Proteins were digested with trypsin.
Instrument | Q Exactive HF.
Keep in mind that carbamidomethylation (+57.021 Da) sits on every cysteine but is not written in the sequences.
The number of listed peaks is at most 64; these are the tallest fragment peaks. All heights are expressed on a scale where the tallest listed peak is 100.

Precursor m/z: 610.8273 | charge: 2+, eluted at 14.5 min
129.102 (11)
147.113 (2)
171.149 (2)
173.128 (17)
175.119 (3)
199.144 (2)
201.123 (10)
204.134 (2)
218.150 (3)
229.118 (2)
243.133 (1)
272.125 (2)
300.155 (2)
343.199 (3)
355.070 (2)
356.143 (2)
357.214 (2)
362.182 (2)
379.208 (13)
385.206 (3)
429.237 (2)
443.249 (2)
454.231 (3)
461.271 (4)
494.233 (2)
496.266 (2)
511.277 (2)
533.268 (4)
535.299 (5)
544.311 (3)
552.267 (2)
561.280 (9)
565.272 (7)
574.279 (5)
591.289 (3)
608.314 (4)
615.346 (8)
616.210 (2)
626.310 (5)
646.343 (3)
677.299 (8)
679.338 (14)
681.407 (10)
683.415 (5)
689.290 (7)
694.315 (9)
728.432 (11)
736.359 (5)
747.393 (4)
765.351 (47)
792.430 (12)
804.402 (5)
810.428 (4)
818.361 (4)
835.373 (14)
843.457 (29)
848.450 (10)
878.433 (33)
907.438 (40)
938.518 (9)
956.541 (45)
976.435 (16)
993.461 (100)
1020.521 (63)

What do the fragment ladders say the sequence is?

Neutral mass 1219.640 Da (precursor m/z 610.8273, 2+).

From a start of water plus a proton (19.018), the y ions read from the C-terminal end:
y1 147.113: +128.095 = K
y2 218.150: +71.037 = A
y4 461.271: +243.121 = a mass that would fit D + K, or R + S
y5 608.314: +147.043 = M(+15.99)
y6 679.338: +71.024 = A
y7 792.430: +113.092 = L/I
y8 907.438: +115.008 = D
y9 1020.521: +113.083 = L/I
The last y ion falls 200.13 short of MH+, which corresponds to a mass that would fit L/I + S, or T + V

The b-ion series, read from the N-terminus, with a start of 1.007 (one proton):
b2 201.123: +200.116 = a mass that would fit L/I + S, or T + V
b4 429.237: +228.114 = a mass that would fit D + L/I, or E + V

These singly charged ions give only part of the sequence: <gap 200.116>LDLAM(+15.99)<gap 243.121>AK. L is written for L/I.

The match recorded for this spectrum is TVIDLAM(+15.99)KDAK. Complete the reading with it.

TV accounts for the 200.116 gap (calc. 200.116).
KD accounts for the 243.121 gap (calc. 243.122).
Its calculated mass is 1219.648 Da, and the precursor gives 1219.640.

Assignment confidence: 99%
Marked peaks:
m/z 129.102: y(1)-H2O
m/z 147.113: y(1)
m/z 173.128: a(2)
m/z 201.123: b(2)
m/z 218.150: y(2)
m/z 300.155: internal DLA
m/z 429.237: b(4)
m/z 454.231: y(8)(2+)
m/z 461.271: y(4)
m/z 544.311: y(5)-CH4SO
m/z 591.289: y(5)-NH3
m/z 608.314: y(5)
m/z 615.346: y(6)-CH4SO
m/z 679.338: y(6)
m/z 728.432: y(7)-CH4SO
m/z 792.430: y(7)
m/z 843.457: y(8)-CH4SO
m/z 907.438: y(8)
m/z 956.541: y(9)-CH4SO
m/z 1020.521: y(9)